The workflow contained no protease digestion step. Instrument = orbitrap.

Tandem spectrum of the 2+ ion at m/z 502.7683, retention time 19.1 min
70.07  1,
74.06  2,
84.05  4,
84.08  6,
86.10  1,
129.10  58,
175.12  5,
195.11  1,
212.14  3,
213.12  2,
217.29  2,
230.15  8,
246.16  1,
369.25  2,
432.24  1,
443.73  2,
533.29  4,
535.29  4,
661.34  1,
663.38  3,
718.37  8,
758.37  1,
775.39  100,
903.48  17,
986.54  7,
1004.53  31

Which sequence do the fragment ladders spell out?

The neutral mass calculated from the precursor m/z 502.7683 and charge 2+ is 1003.522 Da.

The y ladder begins at 19.018 (water plus a proton) and is read from the C-terminus:
y1 175.12: +156.10 = R
y2 246.16: +71.04 = A
y3 432.24: +186.08 = W
y4 533.29: +101.05 = T
y5 661.34: +128.05 = Q
y6 718.37: +57.03 = G
y7 775.39: +57.02 = G
y8 903.48: +128.09 = K
How far from the last y ion to MH+? 101.05 = T

This spectrum was matched to TKGGQTWAR, which has a computed mass of 1003.520 Da.

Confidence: 0.99
Annotation:
175.12,y1+
246.16,y2+
432.24,y3+
533.29,y4+
661.34,y5+
718.37,y6+
775.39,y7+
903.48,y8+
230.15,b2+
758.37,y7-NH3+
443.73,y8-NH3++
212.14,b2-H2O+
213.12,b2-NH3+
74.06,a1+
1004.53,precursor+
84.05,Imm-Q-NH3
84.08,Imm-K-NH3